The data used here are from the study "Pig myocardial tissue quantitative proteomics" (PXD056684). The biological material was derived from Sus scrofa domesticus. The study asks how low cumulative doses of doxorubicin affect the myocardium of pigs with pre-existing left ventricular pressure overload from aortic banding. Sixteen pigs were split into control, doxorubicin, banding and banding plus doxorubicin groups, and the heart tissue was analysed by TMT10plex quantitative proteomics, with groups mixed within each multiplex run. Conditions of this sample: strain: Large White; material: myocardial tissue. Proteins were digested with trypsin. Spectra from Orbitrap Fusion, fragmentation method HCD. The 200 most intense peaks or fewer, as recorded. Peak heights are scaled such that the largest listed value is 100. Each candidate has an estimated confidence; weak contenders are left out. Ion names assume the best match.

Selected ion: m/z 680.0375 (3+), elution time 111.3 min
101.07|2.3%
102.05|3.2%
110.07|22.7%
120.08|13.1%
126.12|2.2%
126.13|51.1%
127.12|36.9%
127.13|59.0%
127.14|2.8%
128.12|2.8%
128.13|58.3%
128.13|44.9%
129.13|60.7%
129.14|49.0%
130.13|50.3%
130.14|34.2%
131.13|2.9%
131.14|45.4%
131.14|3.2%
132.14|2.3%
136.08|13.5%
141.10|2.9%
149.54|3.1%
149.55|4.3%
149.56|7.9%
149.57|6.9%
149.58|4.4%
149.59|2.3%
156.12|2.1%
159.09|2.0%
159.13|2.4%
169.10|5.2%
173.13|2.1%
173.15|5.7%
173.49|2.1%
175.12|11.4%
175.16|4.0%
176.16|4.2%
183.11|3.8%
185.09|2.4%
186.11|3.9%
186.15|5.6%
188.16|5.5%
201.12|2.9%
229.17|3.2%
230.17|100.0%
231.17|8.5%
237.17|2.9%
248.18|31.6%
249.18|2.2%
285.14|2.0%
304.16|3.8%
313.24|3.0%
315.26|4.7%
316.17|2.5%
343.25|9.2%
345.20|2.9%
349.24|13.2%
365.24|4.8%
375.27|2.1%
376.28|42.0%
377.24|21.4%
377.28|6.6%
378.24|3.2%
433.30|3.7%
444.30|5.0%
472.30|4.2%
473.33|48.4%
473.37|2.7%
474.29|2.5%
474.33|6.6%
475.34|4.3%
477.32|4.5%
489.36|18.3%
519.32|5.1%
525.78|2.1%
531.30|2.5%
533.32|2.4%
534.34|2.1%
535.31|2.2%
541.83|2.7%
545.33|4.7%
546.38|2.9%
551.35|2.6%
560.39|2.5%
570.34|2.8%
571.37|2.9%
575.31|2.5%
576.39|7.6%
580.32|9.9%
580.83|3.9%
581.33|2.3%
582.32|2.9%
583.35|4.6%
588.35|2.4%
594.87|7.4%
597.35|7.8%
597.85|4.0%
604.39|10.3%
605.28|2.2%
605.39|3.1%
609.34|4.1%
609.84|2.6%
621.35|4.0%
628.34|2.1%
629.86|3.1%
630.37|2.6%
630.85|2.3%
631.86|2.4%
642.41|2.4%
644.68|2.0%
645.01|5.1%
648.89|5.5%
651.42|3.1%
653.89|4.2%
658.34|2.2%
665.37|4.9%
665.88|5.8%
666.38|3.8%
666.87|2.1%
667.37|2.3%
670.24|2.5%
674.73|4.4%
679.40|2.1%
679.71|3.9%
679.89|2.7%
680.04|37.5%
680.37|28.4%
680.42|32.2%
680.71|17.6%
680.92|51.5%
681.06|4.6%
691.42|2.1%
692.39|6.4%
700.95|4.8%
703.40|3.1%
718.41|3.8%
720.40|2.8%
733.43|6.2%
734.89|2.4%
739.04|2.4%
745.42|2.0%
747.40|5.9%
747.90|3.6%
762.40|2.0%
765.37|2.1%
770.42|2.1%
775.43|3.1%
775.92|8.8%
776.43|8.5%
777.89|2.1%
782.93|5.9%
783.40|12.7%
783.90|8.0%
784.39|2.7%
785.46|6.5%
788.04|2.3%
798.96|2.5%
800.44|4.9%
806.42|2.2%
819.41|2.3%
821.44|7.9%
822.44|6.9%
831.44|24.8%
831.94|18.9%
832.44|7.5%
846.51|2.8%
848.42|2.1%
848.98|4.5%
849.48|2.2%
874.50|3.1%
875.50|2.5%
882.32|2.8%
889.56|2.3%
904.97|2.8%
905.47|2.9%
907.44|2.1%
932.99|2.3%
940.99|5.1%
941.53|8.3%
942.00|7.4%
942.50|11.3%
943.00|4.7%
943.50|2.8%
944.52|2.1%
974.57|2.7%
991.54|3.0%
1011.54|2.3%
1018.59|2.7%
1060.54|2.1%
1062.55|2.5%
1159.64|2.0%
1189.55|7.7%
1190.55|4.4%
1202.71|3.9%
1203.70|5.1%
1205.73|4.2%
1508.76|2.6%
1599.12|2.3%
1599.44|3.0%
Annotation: y1+ 376.28, y2+ 473.33, y2++ 237.17, y3+ 588.35, y9++ 609.34, y11++ 747.40, y13++ 831.44, b1+ 377.24, b2+ 474.29, b3+ 545.33, b4+ 692.39, b5+ 821.44, b7+ 991.54, b12++ 783.40, y3-H2O+ 570.34, a1+ 349.24, precursor+++ 680.04, int. PAF 316.17, imm(E) 102.05, imm(F) 120.08, intact tag 230.17, tag reporter 126.12, tag reporter 126.13, tag reporter 127.12, tag reporter 127.13, tag reporter 127.14, tag reporter 128.12, tag reporter 128.13, tag reporter 128.13, tag reporter 129.13, tag reporter 129.14, tag reporter 130.13, tag reporter 130.14, tag reporter 131.13, tag reporter 131.14, tag reporter 131.14, tag reporter 13C 132.14, intact tag 13C 231.17, y1+ 13C 377.28, b1+ 13C 378.24, y2+ 13C 474.33, y9++ 13C 609.84, precursor+++ 13C 680.37, precursor+++ 13C2 680.71, y11++ 13C 747.90, b12++ 13C 783.90, b12++ 13C2 784.39, b5+ 13C 822.44, y13++ 13C 831.94, y13++ 13C2 832.44
Match: [TMT6plex]-FPAFELGSSERDPK[TMT6plex] 99%
Formula: C87[13C]8H146N20[15N]2O27
Calculated monoisotopic mass: 2037.0937 Da
Precursor mass error: -1.5 ppm
Backbone bonds with an ion: 9 of 13
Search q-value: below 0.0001
Residues the ladder does not order: L6-G7, S8-R11